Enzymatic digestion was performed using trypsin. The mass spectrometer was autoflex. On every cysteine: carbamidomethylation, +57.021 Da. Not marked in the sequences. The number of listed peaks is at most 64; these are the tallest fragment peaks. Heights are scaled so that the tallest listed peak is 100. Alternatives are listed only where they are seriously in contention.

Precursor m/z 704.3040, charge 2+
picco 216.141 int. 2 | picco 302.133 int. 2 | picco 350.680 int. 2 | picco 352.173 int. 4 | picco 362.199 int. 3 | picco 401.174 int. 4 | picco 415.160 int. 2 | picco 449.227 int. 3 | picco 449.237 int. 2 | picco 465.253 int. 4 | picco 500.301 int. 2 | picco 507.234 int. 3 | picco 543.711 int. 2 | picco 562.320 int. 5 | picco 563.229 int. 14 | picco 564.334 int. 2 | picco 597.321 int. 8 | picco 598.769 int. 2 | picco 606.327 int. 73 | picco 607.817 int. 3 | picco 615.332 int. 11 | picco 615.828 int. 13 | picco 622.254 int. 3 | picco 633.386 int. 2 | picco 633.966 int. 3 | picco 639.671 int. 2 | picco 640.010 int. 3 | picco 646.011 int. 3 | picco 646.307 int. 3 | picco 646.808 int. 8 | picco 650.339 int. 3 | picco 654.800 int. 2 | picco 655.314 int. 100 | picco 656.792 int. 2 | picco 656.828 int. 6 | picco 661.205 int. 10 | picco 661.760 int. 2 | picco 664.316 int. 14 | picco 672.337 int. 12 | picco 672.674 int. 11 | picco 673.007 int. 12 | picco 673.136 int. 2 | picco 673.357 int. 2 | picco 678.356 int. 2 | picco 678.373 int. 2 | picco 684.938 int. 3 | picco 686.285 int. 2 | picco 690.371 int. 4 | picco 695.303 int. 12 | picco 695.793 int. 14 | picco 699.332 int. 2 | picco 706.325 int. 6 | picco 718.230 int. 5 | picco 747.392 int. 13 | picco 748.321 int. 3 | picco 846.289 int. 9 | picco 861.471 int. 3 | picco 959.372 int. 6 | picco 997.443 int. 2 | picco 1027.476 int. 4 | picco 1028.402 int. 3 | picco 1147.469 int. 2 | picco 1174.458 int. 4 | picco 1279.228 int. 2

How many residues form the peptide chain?
Length: 13 residues.

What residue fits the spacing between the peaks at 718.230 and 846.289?
The difference is 128.059, which corresponds to glutamine (Q), residue mass 128.059.

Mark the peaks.
- 362.20: y4
- 449.24: y5
- 562.32: y6
- 690.37: y7
- 747.39: y8
- 1027.48: y10
- 661.21: b5
- 718.23: b6
- 846.29: b7
- 959.37: b8
- 1174.46: b11
- 673.36: y7-NH3
- 465.25: y10-H3PO4++
- 563.23: b5-H3PO4
- 748.32: b7-H3PO4
- 1028.40: b9-H2O
- 543.71: b10-NH3++
- 622.25: b12-H2O++
- 655.31: parent-H3PO4++
- 695.30: parent-H2O++
- 695.79: parent-NH3++

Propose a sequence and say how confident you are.
RGS(+79.97)S(+79.97)LGQISGASK (very strong)

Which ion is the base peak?
The ion parent-H3PO4++ accounts for m/z 655.314: the whole peptide after loss of phosphoric acid.

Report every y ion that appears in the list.
y4, y5, y6, y7, y8 and y10.

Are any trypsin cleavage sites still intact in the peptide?
1, after R1.